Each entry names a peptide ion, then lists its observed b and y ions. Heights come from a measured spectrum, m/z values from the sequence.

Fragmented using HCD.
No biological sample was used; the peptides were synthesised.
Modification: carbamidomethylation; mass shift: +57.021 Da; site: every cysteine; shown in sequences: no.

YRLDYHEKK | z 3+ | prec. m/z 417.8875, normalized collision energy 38
1. (147.113;12) [y1]
2. (271.158;8) [y4++]
3. (274.645;2) [b4++]
4. (275.208;9) [y2]
5. (320.172;21) [b2]
6. (352.690;3) [y5++]
7. (404.250;6) [y3]
8. (424.706;5) [b6++]
9. (433.256;5) [b3]
10. (489.227;3) [b7++]
11. (541.309;6) [y4]
12. (548.283;100) [b4]
13. (711.346;19) [b5]
14. (848.405;3) [b6]

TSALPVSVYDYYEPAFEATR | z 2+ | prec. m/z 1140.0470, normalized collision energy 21
1. (175.119;3) [y1]
2. (260.124;33) [b3]
3. (276.167;3) [y2]
4. (347.204;8) [y3]
5. (373.208;34) [b4]
6. (470.261;4) [b5]
7. (476.246;9) [y4]
8. (569.329;18) [b6]
9. (623.315;4) [y5]
10. (656.361;7) [b7]
11. (694.352;1) [y6]
12. (755.430;21) [b8]
13. (791.405;51) [y7]
14. (918.493;8) [b9]
15. (920.447;22) [y8]
16. (953.947;100) [y16++]
17. (1010.489;12) [y17++]
18. (1033.520;7) [b10]
19. (1046.007;3) [y18++]
20. (1083.510;18) [y9]
21. (1196.583;6) [b11]
22. (1246.574;10) [y10]
23. (1359.647;5) [b12]
24. (1361.601;14) [y11]
25. (1488.689;11) [b13]
26. (1524.664;32) [y12]
27. (1623.733;6) [y13]
28. (1710.765;12) [y14]
29. (1803.848;1) [b16]
30. (1809.833;1) [y15]
31. (1906.886;21) [y16]

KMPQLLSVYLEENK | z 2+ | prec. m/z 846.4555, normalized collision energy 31
1. (147.113;9) [y1]
2. (260.143;11) [b2]
3. (261.156;24) [y2]
4. (390.198;10) [y3]
5. (485.254;2) [b4]
6. (519.241;15) [y4]
7. (598.338;3) [b5]
8. (632.325;15) [y5]
9. (711.422;7) [b6]
10. (716.888;100) [y12++]
11. (782.408;15) [y13++]
12. (795.388;28) [y6]
13. (798.454;3) [b7]
14. (894.457;15) [y7]
15. (897.523;8) [b8]
16. (981.489;50) [y8]
17. (1060.586;9) [b9]
18. (1094.573;44) [y9]
19. (1173.670;6) [b10]
20. (1207.657;41) [y10]
21. (1302.713;5) [b11]
22. (1335.715;10) [y11]
23. (1431.755;7) [b12]
24. (1432.768;60) [y12]
25. (1545.798;3) [b13]
26. (1563.809;6) [y13]